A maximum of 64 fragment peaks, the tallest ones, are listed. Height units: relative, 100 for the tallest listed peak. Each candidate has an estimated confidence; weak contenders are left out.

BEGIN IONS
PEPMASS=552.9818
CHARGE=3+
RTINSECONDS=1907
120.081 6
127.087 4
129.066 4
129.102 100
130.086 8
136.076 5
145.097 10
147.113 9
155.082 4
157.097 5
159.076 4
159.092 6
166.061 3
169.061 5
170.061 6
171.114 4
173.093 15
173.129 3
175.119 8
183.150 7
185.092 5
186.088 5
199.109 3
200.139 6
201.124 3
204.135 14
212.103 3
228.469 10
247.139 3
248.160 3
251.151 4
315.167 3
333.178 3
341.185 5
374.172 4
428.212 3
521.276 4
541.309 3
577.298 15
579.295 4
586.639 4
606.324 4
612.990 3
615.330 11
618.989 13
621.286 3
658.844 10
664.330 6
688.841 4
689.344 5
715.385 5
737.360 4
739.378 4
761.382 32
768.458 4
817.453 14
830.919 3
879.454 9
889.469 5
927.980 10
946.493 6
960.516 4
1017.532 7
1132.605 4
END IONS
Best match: KVLSPTAAKPSPFEGK 0.99
Molecular formula: C76H125N19O22
Monoisotopic mass: 1655.9247 Da
Backbone bonds with an ion: 12 of 15
Organism: Homo sapiens
Residues whose order the peaks leave open: K1-V2, T6-A7, P12-F13
Ions assigned: 129.102 (y1-18), 761.382 (y7), 577.298 (y5), 204.135 (y2), 615.330 (y12(2+)), 658.844 (y13(2+)), 147.113 (y1), 130.086 (y1-17), 120.081 (Imm-F), 664.330 (y6), 715.385 (y14(2+)), 889.469 (y8), 374.172 (int PFE), 768.458 (b8), 1132.605 (y11), 606.324 (y12-18(2+)), 960.516 (y9), 315.167 (y3-18), 333.178 (y3)

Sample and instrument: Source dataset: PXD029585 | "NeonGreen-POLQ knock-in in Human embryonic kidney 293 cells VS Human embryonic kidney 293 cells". The biological material was derived from Homo sapiens. Sample conditions: strain: HEK-293T; material: nuclear extract; extract: mNeonGreen-Trap immunoprecipitation. For digestion, trypsin was used. The fragmentation method was HCD, and the measurements were made on Orbitrap Exploris 480.